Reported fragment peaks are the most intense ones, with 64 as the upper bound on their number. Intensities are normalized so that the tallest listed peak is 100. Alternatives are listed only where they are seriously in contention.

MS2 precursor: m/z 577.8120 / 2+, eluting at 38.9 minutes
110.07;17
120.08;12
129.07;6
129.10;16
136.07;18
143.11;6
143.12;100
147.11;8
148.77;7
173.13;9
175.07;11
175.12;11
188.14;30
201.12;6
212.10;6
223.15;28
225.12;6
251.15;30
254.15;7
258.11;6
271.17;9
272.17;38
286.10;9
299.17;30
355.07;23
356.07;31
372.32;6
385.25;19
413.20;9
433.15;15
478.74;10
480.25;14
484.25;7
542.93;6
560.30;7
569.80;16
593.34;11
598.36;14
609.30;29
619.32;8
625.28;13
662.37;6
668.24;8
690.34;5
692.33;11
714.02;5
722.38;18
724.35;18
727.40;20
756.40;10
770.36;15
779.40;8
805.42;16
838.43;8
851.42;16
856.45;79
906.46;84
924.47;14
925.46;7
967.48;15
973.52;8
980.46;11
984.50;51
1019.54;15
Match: (+57.02)-IQEENVIPR (good)
Modifications: carbamidomethylation on the N-terminus | Theoretical neutral mass: 1153.6091 Da | Precursor mass error: +0.3 ppm | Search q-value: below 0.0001 | Species: Homo sapiens | Residues the ladder does not order: N5-V6
Peak annotations: y1 (175.12) | y2 (272.17) | y3 (385.25) | y5 (598.36) | y6 (727.40) | y7 (856.45) | y8 (984.50) | b2 (299.17) | b6 (770.36) | y7-H2O (838.43) | y8-NH3 (967.48) | a1 (143.12) | a2 (271.17)

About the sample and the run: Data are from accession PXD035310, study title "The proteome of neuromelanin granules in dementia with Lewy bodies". Species sampled: Homo sapiens. Digestion: trypsin. Precursors were fragmented using HCD; instrument: Orbitrap Fusion Lumos.